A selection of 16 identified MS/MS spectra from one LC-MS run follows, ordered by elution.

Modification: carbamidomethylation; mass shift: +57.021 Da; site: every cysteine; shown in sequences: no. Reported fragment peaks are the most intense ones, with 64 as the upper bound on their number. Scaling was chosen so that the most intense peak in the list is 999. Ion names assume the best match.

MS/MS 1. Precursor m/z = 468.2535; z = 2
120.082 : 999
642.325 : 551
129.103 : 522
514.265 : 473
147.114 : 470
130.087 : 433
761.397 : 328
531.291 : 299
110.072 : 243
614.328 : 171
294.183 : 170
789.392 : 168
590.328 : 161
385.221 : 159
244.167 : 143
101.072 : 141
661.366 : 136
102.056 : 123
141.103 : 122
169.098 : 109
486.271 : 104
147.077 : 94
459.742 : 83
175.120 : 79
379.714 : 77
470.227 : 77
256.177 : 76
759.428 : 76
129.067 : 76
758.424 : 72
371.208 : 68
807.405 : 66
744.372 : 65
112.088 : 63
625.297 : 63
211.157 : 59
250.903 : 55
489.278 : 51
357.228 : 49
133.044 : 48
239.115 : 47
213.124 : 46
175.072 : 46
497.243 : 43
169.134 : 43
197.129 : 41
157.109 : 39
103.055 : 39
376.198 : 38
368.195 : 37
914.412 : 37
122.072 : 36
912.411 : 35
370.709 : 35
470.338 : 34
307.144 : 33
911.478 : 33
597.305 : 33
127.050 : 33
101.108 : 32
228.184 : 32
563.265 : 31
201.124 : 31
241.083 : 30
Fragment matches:
  101.07 imm(Q)
  101.11 imm(K)
  102.06 imm(E)
  112.09 imm(R-17)
  120.08 imm(F)
  129.10 y1-18
  130.09 y1-17
  147.11 y1
  228.18 a2
  256.18 b2
  294.18 y2
  357.23 a3
  368.20 b3-17
  385.22 b3
  459.74 precursor-17^2+
  486.27 a4
  497.24 b4-17
  514.27 b4
  614.33 a5
  625.30 b5-17
  642.33 b5
  761.40 a6
  789.39 b6
Candidate: RVEEQFK
ID confidence: 0.99
Monoisotopic mass: 934.4872 Da
Share of listed intensity explained: 64%
Protein: E3 ubiquitin-protein ligase (RSP5, Q59Y21)
Residues: 678-684

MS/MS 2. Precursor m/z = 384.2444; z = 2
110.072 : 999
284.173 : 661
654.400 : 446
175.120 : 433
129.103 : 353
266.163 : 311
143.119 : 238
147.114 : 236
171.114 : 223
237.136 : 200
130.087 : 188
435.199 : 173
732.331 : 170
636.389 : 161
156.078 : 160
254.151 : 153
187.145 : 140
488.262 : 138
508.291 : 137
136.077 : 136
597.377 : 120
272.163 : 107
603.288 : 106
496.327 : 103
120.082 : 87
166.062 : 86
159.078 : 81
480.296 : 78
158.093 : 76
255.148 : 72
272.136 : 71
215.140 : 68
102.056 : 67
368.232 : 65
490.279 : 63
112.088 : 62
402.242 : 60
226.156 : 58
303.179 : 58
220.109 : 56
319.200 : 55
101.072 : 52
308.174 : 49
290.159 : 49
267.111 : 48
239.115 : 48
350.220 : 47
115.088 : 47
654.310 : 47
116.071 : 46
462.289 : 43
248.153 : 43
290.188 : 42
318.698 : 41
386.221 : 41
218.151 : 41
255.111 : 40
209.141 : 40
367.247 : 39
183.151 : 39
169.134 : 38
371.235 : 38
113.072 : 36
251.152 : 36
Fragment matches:
  110.07 imm(H)
  129.10 y1-18
  130.09 y1-17
  143.12 a2
  147.11 y1
  159.08 internal GT
  171.11 b2
  187.15 internal TL-28
  209.14 internal VH-28
  215.14 internal TL
  237.14 internal VH
  254.15 b3-18
  266.16 y2-18
  272.16 b3
  284.17 y2
  290.19 y5-18^2+
  318.70 y6-18^2+
  350.22 internal LVH
  496.33 y4
  597.38 y5
  636.39 y6-18
  654.40 y6
Candidate: LGTLVHK
ID confidence: 0.95
Monoisotopic mass: 766.4701 Da
Share of listed intensity explained: 60%

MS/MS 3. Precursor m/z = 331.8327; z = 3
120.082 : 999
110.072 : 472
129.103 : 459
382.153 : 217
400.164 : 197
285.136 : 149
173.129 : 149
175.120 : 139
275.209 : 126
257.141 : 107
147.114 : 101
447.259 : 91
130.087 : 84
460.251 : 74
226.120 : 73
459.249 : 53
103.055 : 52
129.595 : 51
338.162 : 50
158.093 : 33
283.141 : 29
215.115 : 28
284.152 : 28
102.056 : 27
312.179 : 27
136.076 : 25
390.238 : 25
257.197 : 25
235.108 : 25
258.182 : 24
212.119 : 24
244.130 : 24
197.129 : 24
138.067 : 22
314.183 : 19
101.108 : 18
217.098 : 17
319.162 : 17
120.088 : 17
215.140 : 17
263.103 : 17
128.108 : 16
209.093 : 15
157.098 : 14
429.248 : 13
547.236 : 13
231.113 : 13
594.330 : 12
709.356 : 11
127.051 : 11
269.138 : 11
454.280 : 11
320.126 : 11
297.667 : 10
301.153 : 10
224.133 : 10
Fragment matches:
  101.11 imm(K)
  110.07 imm(H)
  120.08 imm(F)
  129.10 y1-18
  129.60 y2-17^2+
  130.09 y1-17
  147.11 y1
  224.13 y4^2+
  235.11 internal FD-28
  244.13 internal DK
  257.14 a2
  257.20 y2-18
  258.18 y2-17
  263.10 internal FD
  275.21 y2
  285.14 b2
  297.67 y5^2+
  301.15 internal GDK
  320.13 internal DFG
  382.15 b3-18
  390.24 y3
  400.16 b3
  429.25 y4-18
  447.26 y4
  547.24 b4
  594.33 y5
  709.36 y6
Candidate: HFDFGDKK
ID confidence: 0.99
Monoisotopic mass: 992.4716 Da
Share of listed intensity explained: 76%
Protein: Glycerol-3-phosphate dehydrogenase (GUT2, A0A1D8PMP1)
Residues: 463-470

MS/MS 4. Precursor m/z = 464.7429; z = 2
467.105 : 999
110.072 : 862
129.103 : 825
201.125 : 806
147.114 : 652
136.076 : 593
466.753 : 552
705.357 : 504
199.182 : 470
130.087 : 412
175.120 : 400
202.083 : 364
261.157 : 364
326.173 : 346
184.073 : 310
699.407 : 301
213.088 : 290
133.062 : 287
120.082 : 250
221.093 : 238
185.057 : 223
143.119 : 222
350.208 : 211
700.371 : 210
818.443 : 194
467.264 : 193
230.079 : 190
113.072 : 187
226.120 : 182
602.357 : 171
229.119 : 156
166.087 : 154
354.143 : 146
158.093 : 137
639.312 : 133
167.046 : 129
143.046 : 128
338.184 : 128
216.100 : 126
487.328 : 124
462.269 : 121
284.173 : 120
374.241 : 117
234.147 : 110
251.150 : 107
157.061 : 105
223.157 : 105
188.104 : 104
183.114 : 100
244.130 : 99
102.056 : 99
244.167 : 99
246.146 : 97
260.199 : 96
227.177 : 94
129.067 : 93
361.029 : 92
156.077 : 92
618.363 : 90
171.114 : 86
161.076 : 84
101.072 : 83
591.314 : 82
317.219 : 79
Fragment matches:
  129.10 y1-18
  130.09 y1-17
  147.11 y1
  202.08 a2
  230.08 b2
  244.13 y2-17
  244.17 y4^2+
  261.16 y2
  326.17 internal PDL
  350.21 y6^2+
  374.24 y3
  487.33 y4
  602.36 y5
  699.41 y6
Candidate: NDPDLINK
ID confidence: 0.99
Monoisotopic mass: 927.4662 Da
Share of listed intensity explained: 28%
Protein: Nuclear pore protein (CAALFM_C201220WA, A0A1D8PGB0)
Residues: 393-400

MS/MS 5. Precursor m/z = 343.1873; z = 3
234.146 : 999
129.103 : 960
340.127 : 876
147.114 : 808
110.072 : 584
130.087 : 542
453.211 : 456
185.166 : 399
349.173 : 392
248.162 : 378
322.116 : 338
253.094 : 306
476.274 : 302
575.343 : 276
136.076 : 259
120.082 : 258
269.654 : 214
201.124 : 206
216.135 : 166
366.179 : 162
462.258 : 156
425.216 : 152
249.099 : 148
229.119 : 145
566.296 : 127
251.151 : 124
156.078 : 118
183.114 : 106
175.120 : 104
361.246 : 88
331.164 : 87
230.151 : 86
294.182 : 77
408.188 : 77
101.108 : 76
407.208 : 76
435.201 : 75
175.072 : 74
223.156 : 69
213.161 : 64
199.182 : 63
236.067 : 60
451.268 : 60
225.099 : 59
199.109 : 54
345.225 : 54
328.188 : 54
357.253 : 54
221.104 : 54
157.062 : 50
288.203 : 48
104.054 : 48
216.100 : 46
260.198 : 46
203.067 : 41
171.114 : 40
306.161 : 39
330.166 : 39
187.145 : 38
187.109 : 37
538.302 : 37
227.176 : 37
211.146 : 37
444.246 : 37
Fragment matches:
  101.11 imm(K)
  110.07 imm(H)
  129.10 y1-18
  130.09 y1-17
  147.11 y1
  175.07 a2
  199.18 internal LI-28
  201.12 internal ID-28
  203.07 b2
  216.14 y2-18
  223.16 internal HL-28
  225.10 internal DH-28
  227.18 internal LI
  229.12 internal ID
  234.15 y2
  251.15 internal HL
  253.09 internal DH
  322.12 b3-18
  331.16 y3-18
  340.13 b3
  349.17 y3
  366.18 internal DHL
  425.22 a4
  435.20 b4-18
  444.25 y4-18
  453.21 b4
  462.26 y4
  538.30 a5
  566.30 b5
  575.34 y5
Candidate: SDHLIIDSK
ID confidence: 0.99
Monoisotopic mass: 1026.5346 Da
Share of listed intensity explained: 70%
Protein: Hsp90 cochaperone (SBA1, A0A1D8PQ94)
Residues: 45-53

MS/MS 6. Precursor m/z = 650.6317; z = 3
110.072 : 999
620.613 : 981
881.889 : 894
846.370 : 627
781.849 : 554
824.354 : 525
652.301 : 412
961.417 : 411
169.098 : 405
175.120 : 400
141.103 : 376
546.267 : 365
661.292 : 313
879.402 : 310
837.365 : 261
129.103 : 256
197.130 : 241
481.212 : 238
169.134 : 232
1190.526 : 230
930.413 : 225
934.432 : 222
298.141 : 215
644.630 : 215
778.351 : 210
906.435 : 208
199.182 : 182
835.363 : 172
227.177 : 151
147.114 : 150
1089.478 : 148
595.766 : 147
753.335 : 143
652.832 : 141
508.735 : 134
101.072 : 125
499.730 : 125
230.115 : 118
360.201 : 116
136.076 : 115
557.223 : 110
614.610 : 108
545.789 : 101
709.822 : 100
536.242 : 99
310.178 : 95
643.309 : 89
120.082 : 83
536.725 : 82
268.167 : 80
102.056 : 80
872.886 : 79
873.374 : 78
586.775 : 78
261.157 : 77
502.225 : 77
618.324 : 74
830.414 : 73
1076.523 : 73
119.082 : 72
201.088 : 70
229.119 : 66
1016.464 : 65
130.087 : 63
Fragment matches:
  102.06 imm(E)
  110.07 imm(H)
  120.08 imm(F)
  175.12 y1
  499.73 y8-18^2+
  502.23 b4
  508.74 y8^2+
  586.78 b10^2+
  618.32 y5
  644.63 precursor-18^3+
  835.36 b7
  879.40 y7
  906.44 a8
  934.43 b8
  1016.46 y8
Candidate: RSEEFEGVHTCTLNDR
ID confidence: 0.99
Monoisotopic mass: 1948.8697 Da
Share of listed intensity explained: 23%
Protein: 5'-AMP-activated protein kinase subunit gamma (SNF4, A0A1D8PQA6)
Residues: 278-293

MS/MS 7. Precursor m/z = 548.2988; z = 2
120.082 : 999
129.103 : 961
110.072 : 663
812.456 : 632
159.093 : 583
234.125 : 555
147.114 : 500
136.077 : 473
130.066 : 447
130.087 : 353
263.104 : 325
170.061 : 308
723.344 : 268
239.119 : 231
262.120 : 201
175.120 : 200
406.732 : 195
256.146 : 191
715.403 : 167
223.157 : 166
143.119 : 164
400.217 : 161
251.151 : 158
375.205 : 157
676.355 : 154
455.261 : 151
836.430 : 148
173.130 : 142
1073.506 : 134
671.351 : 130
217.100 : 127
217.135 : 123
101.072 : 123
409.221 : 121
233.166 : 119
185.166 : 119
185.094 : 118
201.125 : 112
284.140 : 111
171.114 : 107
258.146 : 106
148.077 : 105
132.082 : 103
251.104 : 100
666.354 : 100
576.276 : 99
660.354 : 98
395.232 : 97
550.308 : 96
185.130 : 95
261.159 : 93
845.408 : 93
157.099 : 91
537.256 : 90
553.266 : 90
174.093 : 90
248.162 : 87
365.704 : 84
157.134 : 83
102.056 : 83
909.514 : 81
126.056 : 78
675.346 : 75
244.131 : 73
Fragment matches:
  102.06 imm(E)
  129.10 y1-18
  130.09 y1-17
  147.11 y1
  159.09 imm(W)
  256.15 a2
  284.14 b2
  406.73 y8^2+
  455.26 y9^2+
  553.27 internal PPTEGA
  715.40 y7
  812.46 y8
  909.51 y9
Candidate: WPPPTEGAIK
ID confidence: 0.90
Monoisotopic mass: 1094.5760 Da
Share of listed intensity explained: 31%
Protein: Peroxisomal hydratase-dehydrogenase-epimerase (FOX2, A0A1D8PJ13)
Residues: 709-718
Probably mixed in: NFIFNNSNK (2+), giving y2 261.16, b2 262.12, b3 375.21, y5 576.28, y6 723.34, y7 836.43

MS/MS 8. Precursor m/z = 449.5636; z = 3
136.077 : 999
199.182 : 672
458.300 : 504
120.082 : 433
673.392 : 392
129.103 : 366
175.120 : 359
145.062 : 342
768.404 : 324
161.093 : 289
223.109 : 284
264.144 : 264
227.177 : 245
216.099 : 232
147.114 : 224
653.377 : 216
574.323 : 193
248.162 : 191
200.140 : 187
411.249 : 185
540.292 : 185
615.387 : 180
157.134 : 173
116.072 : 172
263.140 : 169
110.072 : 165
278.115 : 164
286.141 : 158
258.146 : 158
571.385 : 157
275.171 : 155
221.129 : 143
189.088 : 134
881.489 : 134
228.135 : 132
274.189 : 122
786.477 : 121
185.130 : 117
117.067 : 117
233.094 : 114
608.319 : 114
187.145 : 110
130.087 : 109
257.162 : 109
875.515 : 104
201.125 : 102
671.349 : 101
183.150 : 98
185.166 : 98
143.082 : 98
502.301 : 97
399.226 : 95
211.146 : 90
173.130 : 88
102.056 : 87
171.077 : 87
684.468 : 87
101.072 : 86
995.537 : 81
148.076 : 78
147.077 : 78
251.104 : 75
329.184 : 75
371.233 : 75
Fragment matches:
  102.06 imm(E)
  110.07 imm(H)
  136.08 imm(Y)
  161.09 a2
  171.08 b2-18
  175.12 y1
  189.09 b2
  257.16 y2-17
  274.19 y2
  411.25 y3
  540.29 y4
  653.38 y5
  768.40 y6
  881.49 y7
  995.54 y8
Candidate: TSYNLDIEHVR
ID confidence: 0.99
Monoisotopic mass: 1345.6626 Da
Share of listed intensity explained: 29%
Protein: Uncharacterized protein (CAALFM_C303820CA, A0A1D8PJS8)
Residues: 254-264

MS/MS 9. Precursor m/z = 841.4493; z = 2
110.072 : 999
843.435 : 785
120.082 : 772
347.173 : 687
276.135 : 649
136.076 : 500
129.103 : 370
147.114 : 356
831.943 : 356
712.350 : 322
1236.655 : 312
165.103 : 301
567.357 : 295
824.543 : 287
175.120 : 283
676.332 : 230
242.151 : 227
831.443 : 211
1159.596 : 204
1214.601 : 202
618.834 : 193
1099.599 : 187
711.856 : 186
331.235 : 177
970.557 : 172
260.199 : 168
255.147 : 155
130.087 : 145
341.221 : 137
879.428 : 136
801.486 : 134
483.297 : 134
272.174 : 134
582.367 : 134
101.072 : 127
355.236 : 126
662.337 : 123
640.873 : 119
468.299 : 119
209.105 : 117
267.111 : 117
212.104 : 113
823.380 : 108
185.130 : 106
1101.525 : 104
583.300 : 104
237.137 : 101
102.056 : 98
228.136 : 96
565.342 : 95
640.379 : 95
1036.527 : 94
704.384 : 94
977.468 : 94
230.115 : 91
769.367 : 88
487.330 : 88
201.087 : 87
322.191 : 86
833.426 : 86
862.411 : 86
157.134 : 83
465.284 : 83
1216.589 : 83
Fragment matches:
  101.07 imm(Q)
  102.06 imm(E)
  110.07 imm(H)
  120.08 imm(F)
  129.10 y1-18
  130.09 y1-17
  147.11 y1
  157.13 internal AI-28
  185.13 internal AI
  209.11 internal HA
  228.14 internal NL
  237.14 internal VH
  260.20 y2
  267.11 internal HE
  276.14 b2
  322.19 internal LHA
  331.24 y3
  347.17 b3
  468.30 y4
  583.30 b5
  618.83 y10^2+
  676.33 b11^2+
  711.86 b12^2+
  712.35 b6
  970.56 y8
  1099.60 y9
  1101.53 b9
  1214.60 b10
  1236.66 y10
Candidate: FQAVHEFQNLHAIK
ID confidence: 0.99
Monoisotopic mass: 1680.8736 Da
Share of listed intensity explained: 54%
Protein: Glycogen [starch] synthase (GSY1, Q5A850)
Residues: 267-280

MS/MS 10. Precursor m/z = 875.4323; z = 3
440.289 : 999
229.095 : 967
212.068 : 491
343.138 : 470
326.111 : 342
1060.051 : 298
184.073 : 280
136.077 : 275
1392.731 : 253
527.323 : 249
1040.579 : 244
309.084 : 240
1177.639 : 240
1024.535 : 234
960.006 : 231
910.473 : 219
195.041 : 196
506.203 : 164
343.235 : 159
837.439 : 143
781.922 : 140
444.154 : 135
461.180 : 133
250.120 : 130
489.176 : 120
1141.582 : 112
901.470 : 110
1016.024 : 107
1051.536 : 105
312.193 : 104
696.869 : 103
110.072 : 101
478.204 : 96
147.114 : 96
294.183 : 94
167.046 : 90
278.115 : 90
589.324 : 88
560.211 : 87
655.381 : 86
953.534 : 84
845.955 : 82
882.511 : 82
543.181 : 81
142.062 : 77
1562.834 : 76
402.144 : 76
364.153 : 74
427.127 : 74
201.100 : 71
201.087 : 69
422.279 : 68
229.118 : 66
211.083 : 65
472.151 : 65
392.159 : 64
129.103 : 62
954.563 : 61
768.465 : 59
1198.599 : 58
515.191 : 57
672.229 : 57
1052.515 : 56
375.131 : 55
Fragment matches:
  110.07 imm(H)
  129.10 y1-18
  136.08 imm(Y)
  147.11 y1
  201.09 internal AE
  201.10 a2
  211.08 b2-18
  212.07 b2-17
  229.10 b2
  229.12 internal EV
  250.12 internal NY-28
  278.12 internal NY
  294.18 internal PPV
  326.11 b3-17
  343.14 b3
  343.24 y3
  364.15 internal YAE
  392.16 internal NNY
  422.28 y4-18
  440.29 y4
  478.20 a4
  489.18 b4-17
  506.20 b4
  527.32 y5
  560.21 b5-17
  589.32 y11^2+
  655.38 y6
  696.87 y13^2+
  768.47 y7
  781.92 y15^2+
  837.44 y16-17^2+
  845.96 y16^2+
  882.51 y8
  901.47 y17-18^2+
  910.47 y17^2+
  960.01 y18^2+
  1016.02 y19-17^2+
  1024.54 y19^2+
  1040.58 y10
  1051.54 y20-17^2+
  1060.05 y20^2+
  1141.58 y21^2+
  1177.64 y11
  1198.60 y22^2+
  1392.73 y13
  1562.83 y15
Candidate: NNNYAEVEQGISQHSANLQSPPVK
ID confidence: 0.99
Monoisotopic mass: 2623.2627 Da
Share of listed intensity explained: 82%
Protein: Copper transport protein CTR1 (CTR1, Q59NP1)
Residues: 121-144

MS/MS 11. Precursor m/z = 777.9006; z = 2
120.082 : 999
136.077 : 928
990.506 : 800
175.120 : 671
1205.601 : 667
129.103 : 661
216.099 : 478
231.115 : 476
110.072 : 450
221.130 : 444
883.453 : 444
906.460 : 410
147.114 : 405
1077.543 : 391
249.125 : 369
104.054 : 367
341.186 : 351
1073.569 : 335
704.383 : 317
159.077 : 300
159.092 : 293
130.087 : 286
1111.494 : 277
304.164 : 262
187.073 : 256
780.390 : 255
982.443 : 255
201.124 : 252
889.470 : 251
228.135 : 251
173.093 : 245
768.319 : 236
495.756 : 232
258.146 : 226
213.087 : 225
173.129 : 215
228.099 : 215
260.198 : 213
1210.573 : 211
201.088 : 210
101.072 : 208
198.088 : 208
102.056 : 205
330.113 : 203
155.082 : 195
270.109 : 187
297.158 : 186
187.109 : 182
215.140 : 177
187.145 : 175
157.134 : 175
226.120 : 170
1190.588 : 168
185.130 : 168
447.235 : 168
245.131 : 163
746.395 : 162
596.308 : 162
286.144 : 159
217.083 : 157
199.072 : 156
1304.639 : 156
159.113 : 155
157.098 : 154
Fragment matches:
  102.06 imm(E)
  110.07 imm(H)
  159.09 imm(W)
  175.12 y1
  226.12 b2-18
  746.40 y6
  883.45 y7
Candidate: KDEWIHINWTGR
ID confidence: 0.90
Monoisotopic mass: 1553.7739 Da
Share of listed intensity explained: 12%
Protein: 6-phosphogluconate dehydrogenase, decarboxylating (DOR14, O13287)
Residues: 495-506

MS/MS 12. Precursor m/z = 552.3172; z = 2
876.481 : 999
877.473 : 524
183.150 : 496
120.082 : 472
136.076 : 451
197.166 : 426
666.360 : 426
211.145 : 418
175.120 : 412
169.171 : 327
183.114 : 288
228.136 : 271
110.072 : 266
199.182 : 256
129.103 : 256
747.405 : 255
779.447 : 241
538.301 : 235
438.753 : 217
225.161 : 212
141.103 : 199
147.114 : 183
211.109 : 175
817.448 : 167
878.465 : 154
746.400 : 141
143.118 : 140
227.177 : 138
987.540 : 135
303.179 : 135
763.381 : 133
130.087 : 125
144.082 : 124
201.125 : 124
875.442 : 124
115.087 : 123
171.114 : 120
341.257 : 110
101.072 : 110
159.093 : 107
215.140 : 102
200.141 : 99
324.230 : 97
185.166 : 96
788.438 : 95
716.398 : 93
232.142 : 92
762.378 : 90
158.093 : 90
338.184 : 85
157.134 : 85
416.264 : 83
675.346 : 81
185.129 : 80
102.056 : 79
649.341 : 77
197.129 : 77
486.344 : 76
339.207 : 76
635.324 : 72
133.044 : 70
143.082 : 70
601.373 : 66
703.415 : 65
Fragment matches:
  101.07 imm(Q)
  136.08 imm(Y)
  158.09 y1-17
  175.12 y1
  200.14 a2
  211.11 b2-17
  228.14 b2
  338.18 y2
  339.21 internal PLQ
  438.75 y7^2+
  538.30 y4
  666.36 y5
  779.45 y6
Candidate: LNPLQSIYR
ID confidence: 0.99
Monoisotopic mass: 1102.6135 Da
Share of listed intensity explained: 24%
Protein: Protein arginine methyltransferase NDUFAF7 (CAALFM_C109570WA, Q5APE5)
Residues: 44-52
Probably mixed in: LGLTDDVIVR (2+), giving b2 171.11, y4 486.34, y5 601.37, y6 716.40, y7 817.45

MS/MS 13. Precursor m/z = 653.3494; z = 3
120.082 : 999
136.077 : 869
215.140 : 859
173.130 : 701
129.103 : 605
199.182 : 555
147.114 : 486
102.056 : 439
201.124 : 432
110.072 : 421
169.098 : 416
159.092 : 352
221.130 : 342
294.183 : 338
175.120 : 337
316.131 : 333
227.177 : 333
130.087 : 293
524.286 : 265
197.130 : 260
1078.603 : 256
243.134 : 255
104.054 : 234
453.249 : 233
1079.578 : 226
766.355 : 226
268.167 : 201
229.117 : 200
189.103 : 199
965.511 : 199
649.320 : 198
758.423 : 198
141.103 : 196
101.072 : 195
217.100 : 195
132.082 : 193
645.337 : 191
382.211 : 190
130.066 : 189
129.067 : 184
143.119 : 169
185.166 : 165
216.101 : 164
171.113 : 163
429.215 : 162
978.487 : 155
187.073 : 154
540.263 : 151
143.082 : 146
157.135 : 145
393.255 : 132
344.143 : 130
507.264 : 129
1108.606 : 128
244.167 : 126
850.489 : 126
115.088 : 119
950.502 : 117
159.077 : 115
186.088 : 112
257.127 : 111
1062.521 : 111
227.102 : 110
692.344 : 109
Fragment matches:
  102.06 a1
  120.08 imm(F)
  129.10 y1-18
  130.09 y1-17
  147.11 y1
  197.13 y3^2+
  215.14 a2
  243.13 b2
  257.13 internal NAA
  268.17 internal PAV
  294.18 y2
  382.21 internal PAVN
  393.26 y3
  453.25 internal PAVNA
  524.29 internal PAVNAA
  950.50 y8
  1062.52 y9-17
Candidate: EIPAVNAAIENNDTLVFK
ID confidence: 0.90
Monoisotopic mass: 1957.0157 Da
Share of listed intensity explained: 35%
Protein: dihydrolipoyllysine-residue succinyltransferase (KGD2, A0A1D8PTH3)
Residues: 283-300

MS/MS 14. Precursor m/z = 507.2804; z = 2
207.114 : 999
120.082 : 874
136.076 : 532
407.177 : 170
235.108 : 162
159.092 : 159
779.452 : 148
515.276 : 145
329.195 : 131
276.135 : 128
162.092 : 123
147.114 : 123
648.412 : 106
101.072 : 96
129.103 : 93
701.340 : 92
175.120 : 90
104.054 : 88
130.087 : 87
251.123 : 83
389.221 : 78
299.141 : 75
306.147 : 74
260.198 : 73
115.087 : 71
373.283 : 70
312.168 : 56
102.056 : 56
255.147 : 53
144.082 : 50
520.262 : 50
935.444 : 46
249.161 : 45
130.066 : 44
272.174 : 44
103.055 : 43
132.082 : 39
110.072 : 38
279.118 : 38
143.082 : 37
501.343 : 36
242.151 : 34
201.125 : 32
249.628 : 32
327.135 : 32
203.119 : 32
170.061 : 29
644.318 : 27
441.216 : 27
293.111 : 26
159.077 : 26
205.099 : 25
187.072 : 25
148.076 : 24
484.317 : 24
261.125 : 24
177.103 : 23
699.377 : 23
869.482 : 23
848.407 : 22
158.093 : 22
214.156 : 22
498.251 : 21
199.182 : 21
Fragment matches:
  101.07 imm(Q)
  104.05 imm(M)
  120.08 imm(F)
  129.10 y1-18
  130.09 y1-17
  147.11 y1
  207.11 a2
  214.16 internal QL-28
  235.11 b2
  242.15 internal QL
  251.12 internal FM-28
  260.20 y2
  276.14 internal FQ
  279.12 internal FM
  373.28 y3
  389.22 internal FQL
  407.18 internal MFQ
  484.32 y4-17
  501.34 y4
  520.26 internal MFQL
  648.41 y5
  779.45 y6
Candidate: SFMFQLLK
ID confidence: 0.99
Monoisotopic mass: 1012.5416 Da
Share of listed intensity explained: 58%
Probably mixed in: AAYYISFGEWGPR (3+), giving b2 143.08, y1 175.12, y2 272.17, b3 306.15, y3 329.20, y4 515.28, y5 644.32, y6 701.34, y7 848.41, y8 935.44

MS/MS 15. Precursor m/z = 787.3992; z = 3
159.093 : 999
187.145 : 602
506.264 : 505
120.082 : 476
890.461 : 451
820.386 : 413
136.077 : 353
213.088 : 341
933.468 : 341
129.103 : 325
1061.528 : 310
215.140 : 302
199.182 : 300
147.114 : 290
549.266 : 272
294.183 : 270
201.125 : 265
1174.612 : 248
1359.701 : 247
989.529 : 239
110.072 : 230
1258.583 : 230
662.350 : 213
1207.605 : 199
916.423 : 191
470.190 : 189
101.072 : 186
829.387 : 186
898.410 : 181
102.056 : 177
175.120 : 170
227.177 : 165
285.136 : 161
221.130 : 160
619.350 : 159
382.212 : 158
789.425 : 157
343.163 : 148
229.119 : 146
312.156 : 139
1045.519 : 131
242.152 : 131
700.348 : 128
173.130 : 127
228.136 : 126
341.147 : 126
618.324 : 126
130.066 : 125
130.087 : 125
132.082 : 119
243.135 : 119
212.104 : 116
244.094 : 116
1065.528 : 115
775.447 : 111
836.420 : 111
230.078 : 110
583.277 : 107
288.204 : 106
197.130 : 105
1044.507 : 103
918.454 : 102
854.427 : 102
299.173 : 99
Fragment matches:
  102.06 imm(E)
  110.07 imm(H)
  120.08 imm(F)
  129.10 y1-18
  130.09 y1-17
  147.11 y1
  285.14 b2
  343.16 internal LND
  549.27 y5
  662.35 y6
  700.35 b6
  829.39 b7
  890.46 y8
  898.41 b8-18
  916.42 b8
  989.53 y9
  1258.58 b11
Candidate: HFSLTNESLNDLVDLINNSSK
ID confidence: 0.99
Monoisotopic mass: 2359.1656 Da
Share of listed intensity explained: 29%
Protein: CAP1-binding-protein (YBP1, Q5AKU3)
Residues: 543-563

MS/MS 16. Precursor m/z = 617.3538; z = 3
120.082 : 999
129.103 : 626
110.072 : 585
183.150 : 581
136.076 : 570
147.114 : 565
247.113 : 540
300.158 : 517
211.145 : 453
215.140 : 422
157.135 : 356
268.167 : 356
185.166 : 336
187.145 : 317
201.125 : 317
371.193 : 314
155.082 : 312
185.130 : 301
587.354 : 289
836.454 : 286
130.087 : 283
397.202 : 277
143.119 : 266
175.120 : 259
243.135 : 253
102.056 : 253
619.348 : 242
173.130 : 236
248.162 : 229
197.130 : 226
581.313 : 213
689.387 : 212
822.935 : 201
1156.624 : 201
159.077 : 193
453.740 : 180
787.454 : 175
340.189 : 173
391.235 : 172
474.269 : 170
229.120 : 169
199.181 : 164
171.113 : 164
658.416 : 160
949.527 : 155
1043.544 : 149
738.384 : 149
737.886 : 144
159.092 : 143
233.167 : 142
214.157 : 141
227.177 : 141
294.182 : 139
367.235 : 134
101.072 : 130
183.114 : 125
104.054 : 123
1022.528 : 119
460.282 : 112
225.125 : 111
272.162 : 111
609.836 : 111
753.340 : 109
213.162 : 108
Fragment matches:
  102.06 imm(E)
  159.08 a2
  175.12 y1
  229.12 y4-17^2+
  272.16 a3
  294.18 y5^2+
  300.16 b3
  371.19 b4
  474.27 y4
  587.35 y5
  1043.54 y9
  1156.62 y10
Candidate: ADLAIPILDNNLLEAVR
ID confidence: 0.90
Monoisotopic mass: 1849.0309 Da
Share of listed intensity explained: 17%
Protein: Transcription factor IWS1 (IWS1, Q5AAR0)
Residues: 198-214

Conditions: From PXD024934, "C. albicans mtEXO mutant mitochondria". organism=Candida albicans. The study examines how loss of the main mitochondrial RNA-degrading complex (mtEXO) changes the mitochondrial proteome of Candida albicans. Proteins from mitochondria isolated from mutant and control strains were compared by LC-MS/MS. Conditions of this sample: material: isolated mitochondria; extract: FASP trypsin digest. Digestion: trypsin. Fragment spectra were generated by HCD and measured on LTQ Orbitrap Elite.